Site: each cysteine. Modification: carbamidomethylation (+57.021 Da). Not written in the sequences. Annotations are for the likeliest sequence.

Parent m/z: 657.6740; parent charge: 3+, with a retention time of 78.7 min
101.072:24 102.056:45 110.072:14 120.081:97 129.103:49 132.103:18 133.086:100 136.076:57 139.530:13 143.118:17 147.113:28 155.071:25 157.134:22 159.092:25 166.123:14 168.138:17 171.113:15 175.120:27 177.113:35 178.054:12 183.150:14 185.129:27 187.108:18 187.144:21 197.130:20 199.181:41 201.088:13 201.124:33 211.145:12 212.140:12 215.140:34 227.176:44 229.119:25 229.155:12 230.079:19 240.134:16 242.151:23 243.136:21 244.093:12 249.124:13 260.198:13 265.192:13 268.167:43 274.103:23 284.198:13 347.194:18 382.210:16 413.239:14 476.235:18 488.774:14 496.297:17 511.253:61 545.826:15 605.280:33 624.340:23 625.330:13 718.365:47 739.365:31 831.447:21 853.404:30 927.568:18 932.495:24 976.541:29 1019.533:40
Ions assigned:
ion	m/z
y(1)	147.113
y(3)	347.194
y(4)	476.235
y(5)	605.280
y(6)	718.365
y(7)	831.447
y(8)	932.495
y(9)	1019.533
b(2)	268.167
b(3)	382.210
b(4)	511.253
b(5)	624.340
b(6)	739.365
b(7)	853.404
y(1)-H2O	129.103
Q immonium	101.072
E immonium	102.056
Best candidate: (+26)-LQNELDNVSTLLEEAEK
Match probability: 90%
Other possibilities: none
Mass error: +8.0 ppm
Backbone bonds with an ion: 14 of 16
Order not shown by the fragments: L1-Q2, A15-E16

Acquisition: Derived from Homo sapiens. Conditions of this sample: strain: SK-MEL-103; material: cells; treatment: bait: FLAG-S-NRAS Q61R; extract: tandem affinity purification (anti-FLAG then S-protein). Digestion: trypsin. MS2 spectra: HCD, acquired on Q Exactive.